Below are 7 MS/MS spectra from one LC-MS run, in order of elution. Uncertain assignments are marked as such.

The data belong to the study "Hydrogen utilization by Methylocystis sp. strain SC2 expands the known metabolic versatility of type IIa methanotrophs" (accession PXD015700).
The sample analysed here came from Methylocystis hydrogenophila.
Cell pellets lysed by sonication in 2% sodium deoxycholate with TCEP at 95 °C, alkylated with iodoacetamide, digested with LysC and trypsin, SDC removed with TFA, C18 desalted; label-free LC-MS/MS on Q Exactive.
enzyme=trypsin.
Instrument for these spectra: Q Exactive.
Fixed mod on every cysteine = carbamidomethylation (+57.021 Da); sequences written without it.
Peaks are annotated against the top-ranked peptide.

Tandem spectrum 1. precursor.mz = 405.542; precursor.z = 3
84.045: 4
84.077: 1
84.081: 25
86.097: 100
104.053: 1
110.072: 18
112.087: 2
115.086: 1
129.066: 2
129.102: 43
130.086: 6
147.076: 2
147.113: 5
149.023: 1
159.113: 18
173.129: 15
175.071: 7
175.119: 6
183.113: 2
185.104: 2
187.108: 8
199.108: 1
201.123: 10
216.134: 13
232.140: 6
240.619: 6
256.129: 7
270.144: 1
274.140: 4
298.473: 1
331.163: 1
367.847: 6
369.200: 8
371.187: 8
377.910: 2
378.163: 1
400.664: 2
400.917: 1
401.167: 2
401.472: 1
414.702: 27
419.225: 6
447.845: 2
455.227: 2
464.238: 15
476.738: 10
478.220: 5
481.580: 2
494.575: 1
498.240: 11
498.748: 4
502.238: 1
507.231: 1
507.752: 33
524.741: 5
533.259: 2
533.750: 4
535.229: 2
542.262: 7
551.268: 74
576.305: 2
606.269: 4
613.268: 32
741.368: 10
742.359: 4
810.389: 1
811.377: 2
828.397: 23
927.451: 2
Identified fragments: {"immonium L/I": 86.097, "y10 2+": 551.268, "y9 2+": 507.752, "y5": 613.268, "y7 2+": 414.702, "immonium K-NH3": 84.081, "y7": 828.397, "int(SV-CO)": 159.113, "immonium H": 110.072, "y8 2+": 464.238, "a2": 173.129, "int(SK)": 216.134, "y4": 498.240, "y6": 741.368, "b2": 201.123, "y6 2+": 371.187, "int(SV)": 187.108, "y3": 369.200, "int(SSV-H2O)": 256.129, "y10-H2O 2+": 542.262, "int(SS)": 175.071, "y2": 232.140, "y10 3+": 367.847, "y4-H2O 2+": 240.619, "y1": 175.119, "int(SSV)": 274.140, "y9-H2O 2+": 498.748, "immonium E-H2O": 84.045, "int(SS-CO)": 147.076, "b2-H2O": 183.113, "immonium R-NH3": 112.087, "y7-NH3": 811.377, "y8-H2O 2+": 455.227, "y3 2+": 185.104, "b3-H2O": 270.144, "y7-H2O": 810.389, "int(SKD)": 331.163}
Ranked matches:
* ISSVSKDEHGR [0.99]
PTMs: none
Intensity explained: 80%
Protein match: DNA-directed RNA polymerase subunit beta' (rpoC, A0A3G8M113)

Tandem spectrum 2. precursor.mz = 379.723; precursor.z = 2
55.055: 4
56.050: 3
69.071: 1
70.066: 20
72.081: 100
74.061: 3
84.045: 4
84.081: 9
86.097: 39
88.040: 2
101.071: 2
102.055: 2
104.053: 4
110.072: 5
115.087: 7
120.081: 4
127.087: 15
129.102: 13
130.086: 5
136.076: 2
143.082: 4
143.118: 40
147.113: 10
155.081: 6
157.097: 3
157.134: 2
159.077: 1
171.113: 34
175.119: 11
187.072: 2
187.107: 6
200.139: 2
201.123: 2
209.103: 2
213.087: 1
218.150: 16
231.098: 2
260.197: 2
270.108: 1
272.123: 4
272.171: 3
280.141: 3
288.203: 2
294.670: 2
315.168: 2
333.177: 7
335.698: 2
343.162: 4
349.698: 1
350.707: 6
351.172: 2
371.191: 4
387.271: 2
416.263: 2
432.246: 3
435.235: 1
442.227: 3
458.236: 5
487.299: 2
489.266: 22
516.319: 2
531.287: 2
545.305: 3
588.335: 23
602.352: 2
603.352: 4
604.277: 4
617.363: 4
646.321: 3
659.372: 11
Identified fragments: {"immonium V": 72.081, "a2": 143.118, "b2": 171.113, "y6": 588.335, "y5": 489.266, "y2": 218.150, "y1-H2O": 129.102, "y7": 659.372, "y1": 147.113, "immonium K-NH3": 84.081, "y3": 333.177, "y1-NH3": 130.086, "int(GVDA)": 343.162, "int(GVD)": 272.123, "int(VGVD)": 371.191, "int(VG)": 157.097, "y4": 432.246, "y6 2+": 294.670, "immonium D": 88.040, "int(DA)": 187.072, "y3-H2O": 315.168, "y2-NH3": 201.123, "y2-H2O": 200.139, "int(DA-CO)": 159.077}
Ranked matches:
* VAVGVDAK [0.99]
PTMs: none
Intensity explained: 61%
Protein match: 1-(5-phosphoribosyl)-5-[(5-phosphoribosylamino)methylideneamino] imidazole-4-carboxamide isomerase (hisA, A0ABX6EJQ4)

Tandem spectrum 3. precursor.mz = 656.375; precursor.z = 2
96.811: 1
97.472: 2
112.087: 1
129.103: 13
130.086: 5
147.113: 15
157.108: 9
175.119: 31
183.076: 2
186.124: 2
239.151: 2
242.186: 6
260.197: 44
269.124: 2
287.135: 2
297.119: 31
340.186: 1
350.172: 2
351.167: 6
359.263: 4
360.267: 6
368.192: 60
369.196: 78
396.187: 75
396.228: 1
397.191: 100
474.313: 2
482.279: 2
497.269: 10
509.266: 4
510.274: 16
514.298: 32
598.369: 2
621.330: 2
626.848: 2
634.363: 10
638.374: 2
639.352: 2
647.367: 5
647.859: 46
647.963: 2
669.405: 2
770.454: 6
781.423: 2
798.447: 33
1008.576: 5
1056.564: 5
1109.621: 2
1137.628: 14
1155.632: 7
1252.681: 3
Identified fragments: {"p-NH3 2+": 647.859, "b8": 798.447, "y4": 514.298, "y1": 175.119, "b11": 1137.628, "y4-NH3": 497.269, "y1-H2O": 157.108, "y11": 1155.632, "a8": 770.454, "p-H2O 2+": 647.367, "y10": 1056.564, "b10": 1008.576, "b8-NH3": 781.423, "y2-NH3": 287.135, "b7": 669.405, "b6": 598.369, "b2-NH3": 239.151, "int(EPL)": 340.186, "immonium R-NH3": 112.087}
Ranked matches:
* RVATAVAEPLER [0.90]
PTMs: none
Intensity explained: 30%

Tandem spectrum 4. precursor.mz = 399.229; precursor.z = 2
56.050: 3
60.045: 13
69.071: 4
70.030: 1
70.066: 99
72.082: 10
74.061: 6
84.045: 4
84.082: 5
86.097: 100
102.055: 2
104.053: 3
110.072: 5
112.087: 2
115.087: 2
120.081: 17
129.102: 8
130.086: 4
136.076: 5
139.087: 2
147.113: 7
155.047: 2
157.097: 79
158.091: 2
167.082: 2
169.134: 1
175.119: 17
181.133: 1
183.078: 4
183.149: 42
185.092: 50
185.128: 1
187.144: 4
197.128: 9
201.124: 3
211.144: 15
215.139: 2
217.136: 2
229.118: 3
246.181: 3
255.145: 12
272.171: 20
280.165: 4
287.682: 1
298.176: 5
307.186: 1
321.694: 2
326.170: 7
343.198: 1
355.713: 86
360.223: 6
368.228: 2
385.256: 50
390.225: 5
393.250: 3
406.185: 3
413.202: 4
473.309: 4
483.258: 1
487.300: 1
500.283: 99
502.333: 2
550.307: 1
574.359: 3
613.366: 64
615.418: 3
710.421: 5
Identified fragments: {"immonium L/I": 86.097, "immonium P": 70.066, "y4": 500.283, "y6 2+": 355.713, "a2": 157.097, "y5": 613.366, "b2": 185.092, "y3": 385.256, "int(PL-CO)": 183.149, "y1": 175.119, "int(PL)": 211.144, "a1": 60.045, "int(PLD)": 326.170, "y6": 710.421, "p-H2O 2+": 390.225, "b3": 298.176, "b4": 413.202, "b3-H2O": 280.165, "int(LD)": 229.118, "int(LD-CO)": 201.124, "immonium R-NH3": 112.087, "b2-H2O": 167.082, "y1-NH3": 158.091, "y3-NH3": 368.228, "y5 2+": 307.186, "y4-NH3": 483.258}
Ranked matches:
* SPLDPLR [0.45]
* something unlisted [0.55]

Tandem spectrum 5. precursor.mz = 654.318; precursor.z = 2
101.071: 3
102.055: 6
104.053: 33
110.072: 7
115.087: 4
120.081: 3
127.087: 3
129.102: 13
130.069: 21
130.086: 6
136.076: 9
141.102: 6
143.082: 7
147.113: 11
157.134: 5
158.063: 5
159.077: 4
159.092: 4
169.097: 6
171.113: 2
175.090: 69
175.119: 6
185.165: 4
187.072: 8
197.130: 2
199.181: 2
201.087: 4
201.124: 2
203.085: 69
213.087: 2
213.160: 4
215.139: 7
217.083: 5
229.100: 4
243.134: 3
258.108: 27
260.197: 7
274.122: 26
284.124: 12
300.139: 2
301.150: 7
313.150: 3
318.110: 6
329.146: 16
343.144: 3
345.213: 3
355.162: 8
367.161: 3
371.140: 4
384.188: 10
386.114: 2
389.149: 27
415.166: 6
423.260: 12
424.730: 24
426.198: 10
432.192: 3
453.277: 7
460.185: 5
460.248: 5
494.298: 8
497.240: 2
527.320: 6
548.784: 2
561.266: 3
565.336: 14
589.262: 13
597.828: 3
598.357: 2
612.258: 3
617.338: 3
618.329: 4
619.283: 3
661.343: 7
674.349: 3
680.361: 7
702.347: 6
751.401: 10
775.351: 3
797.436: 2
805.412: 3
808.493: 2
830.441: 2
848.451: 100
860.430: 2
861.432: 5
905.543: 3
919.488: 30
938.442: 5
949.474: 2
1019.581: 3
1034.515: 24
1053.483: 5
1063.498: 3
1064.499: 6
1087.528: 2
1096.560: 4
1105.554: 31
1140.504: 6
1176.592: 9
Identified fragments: {"y8": 848.451, "a2": 175.090, "b2": 203.085, "immonium M": 104.053, "y11": 1105.554, "y9": 919.488, "int(AAD)": 258.108, "b4": 389.149, "b3": 274.122, "y10": 1034.515, "y8 2+": 424.730, "int(AADA)": 329.146, "y5": 565.336, "y1-H2O": 129.102, "int(PADAAY)": 589.262, "int(DAP)": 284.124, "y3": 423.260, "y1": 147.113, "int(PADAA)": 426.198, "y7": 751.401, "y12": 1176.592, "immonium Y": 136.076, "y4": 494.298, "int(AD)": 187.072, "int(ADAP)": 355.162, "int(AA)": 143.082, "y6": 680.361, "y2": 260.197, "int(AP-CO)": 141.102, "y1-NH3": 130.086, "int(AP)": 169.097, "b5": 460.185, "y9 2+": 460.248, "int(AA-CO)": 115.087, "int(AD-CO)": 159.077, "b4-H2O": 371.140, "a5": 432.192, "y8-H2O": 830.441}
Ranked matches:
* MAADAPADAAYLK [0.99]
PTMs: none
Intensity explained: 72%
Protein match: C-type cytochrome biogenesis protein CcmI (ccmI, A0ABX6EKK6)

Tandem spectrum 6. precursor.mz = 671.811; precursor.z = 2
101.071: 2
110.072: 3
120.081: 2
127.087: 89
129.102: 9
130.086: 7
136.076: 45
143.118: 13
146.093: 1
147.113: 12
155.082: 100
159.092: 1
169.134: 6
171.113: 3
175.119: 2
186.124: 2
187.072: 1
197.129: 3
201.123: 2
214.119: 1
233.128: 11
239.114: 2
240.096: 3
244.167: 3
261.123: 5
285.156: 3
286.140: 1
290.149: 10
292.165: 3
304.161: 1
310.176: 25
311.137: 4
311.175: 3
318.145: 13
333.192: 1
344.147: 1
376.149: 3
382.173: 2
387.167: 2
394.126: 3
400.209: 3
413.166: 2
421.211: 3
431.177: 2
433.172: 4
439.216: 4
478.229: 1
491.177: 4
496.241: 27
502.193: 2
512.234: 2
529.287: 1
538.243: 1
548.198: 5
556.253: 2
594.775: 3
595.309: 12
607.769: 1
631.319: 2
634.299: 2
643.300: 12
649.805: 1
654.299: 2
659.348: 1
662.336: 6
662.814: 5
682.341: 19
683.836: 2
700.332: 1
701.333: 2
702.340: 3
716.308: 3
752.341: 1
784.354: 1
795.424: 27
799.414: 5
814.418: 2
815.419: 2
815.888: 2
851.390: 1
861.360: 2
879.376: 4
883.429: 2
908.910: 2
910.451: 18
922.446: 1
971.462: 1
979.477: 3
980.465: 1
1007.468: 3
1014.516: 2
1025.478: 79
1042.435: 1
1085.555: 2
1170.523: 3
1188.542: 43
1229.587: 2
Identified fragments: {"b2": 155.082, "a2": 127.087, "y9": 1025.478, "immonium Y": 136.076, "y10": 1188.542, "y4": 496.241, "y7": 795.424, "y2": 310.176, "y6": 682.341, "y8": 910.451, "b3": 318.145, "y11 2+": 643.300, "y1": 147.113, "y5": 595.309, "int(PY-CO)": 233.128, "a3": 290.149, "y1-H2O": 129.102, "y1-NH3": 130.086, "int(PY)": 261.123, "b5": 548.198, "b4": 433.172, "int(PYDD)": 491.177, "y3": 439.216, "y9-H2O": 1007.468, "y10-H2O": 1170.523, "y10 2+": 594.775, "int(YDD)": 394.126, "y3-H2O": 421.211, "y2-H2O": 292.165, "int(PYD)": 376.149, "int(LS)": 201.123, "y11-H2O 2+": 634.299, "int(DDLS)": 431.177, "int(VGE)": 286.140, "int(DDL)": 344.147, "int(GE)": 187.072, "y4-H2O": 478.229}
Ranked matches:
* GPYDDLSVGEYK [0.99]
PTMs: none
Intensity explained: 81%
Another precursor seems to contribute: GINVYTHGEMLPAHSYPK (3+, m/z 672.00): b2 171.113, y2 244.167, b3 285.156, y5 631.319, y7 799.414, b9 971.462

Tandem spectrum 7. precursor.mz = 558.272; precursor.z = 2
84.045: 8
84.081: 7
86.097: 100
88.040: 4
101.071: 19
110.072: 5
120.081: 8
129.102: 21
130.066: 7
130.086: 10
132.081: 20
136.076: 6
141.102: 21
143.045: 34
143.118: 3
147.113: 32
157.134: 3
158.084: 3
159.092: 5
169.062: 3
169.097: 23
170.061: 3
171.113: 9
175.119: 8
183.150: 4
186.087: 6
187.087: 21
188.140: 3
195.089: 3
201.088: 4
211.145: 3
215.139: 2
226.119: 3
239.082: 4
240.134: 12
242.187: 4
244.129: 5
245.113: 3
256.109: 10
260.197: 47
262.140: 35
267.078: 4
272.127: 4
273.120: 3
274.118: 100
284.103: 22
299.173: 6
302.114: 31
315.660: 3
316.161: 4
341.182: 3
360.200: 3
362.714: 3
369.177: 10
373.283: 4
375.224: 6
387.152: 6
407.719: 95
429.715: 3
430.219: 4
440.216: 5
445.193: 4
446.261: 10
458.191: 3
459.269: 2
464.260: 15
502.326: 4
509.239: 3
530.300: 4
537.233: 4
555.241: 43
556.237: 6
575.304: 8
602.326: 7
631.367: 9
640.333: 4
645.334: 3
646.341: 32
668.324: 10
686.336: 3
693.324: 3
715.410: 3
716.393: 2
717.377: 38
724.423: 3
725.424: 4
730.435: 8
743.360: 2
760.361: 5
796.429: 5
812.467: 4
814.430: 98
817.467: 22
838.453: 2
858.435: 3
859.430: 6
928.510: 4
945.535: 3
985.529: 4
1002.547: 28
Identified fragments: {"immonium L/I": 86.097, "a2": 274.118, "y8": 814.430, "y8 2+": 407.719, "y2": 260.197, "int(PAAEAD)": 555.241, "y7": 717.377, "y6": 646.341, "y1": 147.113, "b2": 302.114, "int(PA)": 169.097, "b2-H2O": 284.103, "y1-H2O": 129.102, "int(PA-CO)": 141.102, "int(PAA)": 240.134, "y1-NH3": 130.086, "y4": 446.261, "int(PAAE)": 369.177, "y5": 575.304, "immonium E-H2O": 84.045, "immonium K-NH3": 84.081, "y3": 375.224, "int(AEAD)": 387.152, "immonium W": 159.092, "int(PAAEA)": 440.216, "y2-H2O": 242.187, "a1": 88.040, "int(AE)": 201.088}
Ranked matches:
* DWPAAEADLK [0.99]
PTMs: none
Intensity explained: 63%